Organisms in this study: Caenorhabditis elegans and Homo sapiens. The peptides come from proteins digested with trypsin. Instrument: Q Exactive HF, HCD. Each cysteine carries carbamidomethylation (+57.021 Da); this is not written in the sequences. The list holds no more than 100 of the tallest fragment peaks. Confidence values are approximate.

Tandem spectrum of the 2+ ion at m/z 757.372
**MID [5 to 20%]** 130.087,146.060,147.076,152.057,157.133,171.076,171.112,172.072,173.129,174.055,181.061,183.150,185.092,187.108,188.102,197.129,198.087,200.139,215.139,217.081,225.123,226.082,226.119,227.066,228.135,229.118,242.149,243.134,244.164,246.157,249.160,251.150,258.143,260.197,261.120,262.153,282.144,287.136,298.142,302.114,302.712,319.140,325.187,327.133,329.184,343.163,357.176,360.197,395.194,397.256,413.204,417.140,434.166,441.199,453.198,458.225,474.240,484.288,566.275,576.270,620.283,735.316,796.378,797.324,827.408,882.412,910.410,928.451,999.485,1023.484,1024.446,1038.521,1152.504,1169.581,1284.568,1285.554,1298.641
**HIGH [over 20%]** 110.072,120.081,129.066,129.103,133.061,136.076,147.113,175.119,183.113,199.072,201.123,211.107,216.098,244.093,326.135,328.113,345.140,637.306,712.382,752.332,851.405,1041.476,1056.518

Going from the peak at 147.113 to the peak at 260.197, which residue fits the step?
That is a gap of 113.084, so it matches leucine or isoleucine (L/I) (residue mass 113.084).

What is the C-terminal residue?
It is lysine (K).

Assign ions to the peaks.
y1 +K = 147.113 | y2 +I = 260.197 | y3 +H = 397.256 | y4 +S = 484.288 | y6 +PM = 712.382 | y7 +D = 827.408 | y8 +T = 928.451 | y9 +A = 999.485 | y10 +G = 1056.518 | y12 +EL = 1298.641 | b2 +TN = 216.098 | b3 +E = 345.140 | b4 +L = 458.225 | y1-H2O = 129.103 | y1-NH3 = 130.087 | b2-H2O = 198.087 | b2-NH3 = 199.072 | b3-H2O = 327.133 | b3-NH3 = 328.113 | b4-NH3 = 441.199 | a2 = 188.102 | int. LGA = 242.149 | int. NEL = 357.176 | int. PMSHI = 566.275 | imm H = 110.072

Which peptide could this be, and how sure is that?
TNELGATDPMSHIK
Conf.: very high, 99%

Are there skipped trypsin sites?
No missed sites.

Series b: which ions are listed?
b2, b3 and b4.

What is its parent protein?
Patatin-like phospholipase domain-containing protein ZK370.4 (ZK370.4, Q02331, Caenorhabditis elegans), residues 710 to 723.

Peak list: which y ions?
y1, y2, y3, y4, y6, y7, y8, y9, y10 and y12.